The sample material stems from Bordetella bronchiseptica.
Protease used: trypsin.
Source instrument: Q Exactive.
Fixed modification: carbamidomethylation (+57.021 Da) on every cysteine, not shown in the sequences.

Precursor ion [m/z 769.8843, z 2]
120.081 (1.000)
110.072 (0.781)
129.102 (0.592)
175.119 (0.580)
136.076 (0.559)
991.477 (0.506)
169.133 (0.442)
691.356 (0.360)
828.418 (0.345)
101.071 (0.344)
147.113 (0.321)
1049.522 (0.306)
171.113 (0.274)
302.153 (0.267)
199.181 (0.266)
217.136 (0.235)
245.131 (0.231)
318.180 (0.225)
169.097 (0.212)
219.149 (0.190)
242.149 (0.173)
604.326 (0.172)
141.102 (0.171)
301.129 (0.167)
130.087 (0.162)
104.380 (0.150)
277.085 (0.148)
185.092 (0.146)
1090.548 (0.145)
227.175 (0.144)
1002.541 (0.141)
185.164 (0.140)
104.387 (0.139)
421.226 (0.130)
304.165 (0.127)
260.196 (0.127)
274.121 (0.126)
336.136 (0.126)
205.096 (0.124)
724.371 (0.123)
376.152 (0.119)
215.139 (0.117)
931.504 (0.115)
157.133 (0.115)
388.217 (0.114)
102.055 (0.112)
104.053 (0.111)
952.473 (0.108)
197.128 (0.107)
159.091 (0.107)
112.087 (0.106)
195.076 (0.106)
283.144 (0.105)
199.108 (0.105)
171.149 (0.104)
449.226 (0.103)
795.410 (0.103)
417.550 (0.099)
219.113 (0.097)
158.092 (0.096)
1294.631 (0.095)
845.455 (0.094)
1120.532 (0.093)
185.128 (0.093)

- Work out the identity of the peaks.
  175.119 y1 +R; 604.326 y5; 691.356 y6 +S; 828.418 y7 +H; 991.477 y8 +Y; 1090.548 y9 +V; 1294.631 y11 +GF; 245.131 b2 +LM; 302.153 b3 +G; 449.226 b4 +F; 1120.532 b10; 158.092 y1-NH3; 217.136 a2; 421.226 a4; 205.096 int. GF; 242.149 int. QL; 301.129 int. YH; 304.165 int. GFV; 336.136 int. MGF; 101.071 immonium Q; 104.053 immonium M; 110.072 immonium H; 112.087 immonium R-NH3; 120.081 immonium F; 136.076 immonium Y

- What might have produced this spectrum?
  LMGFVYHSGQLMR
Reliability: 99%

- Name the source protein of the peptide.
  Phosphate acetyl/butyryl transferase (L490_3445, A0ABR4RIZ7), residues 420 to 432.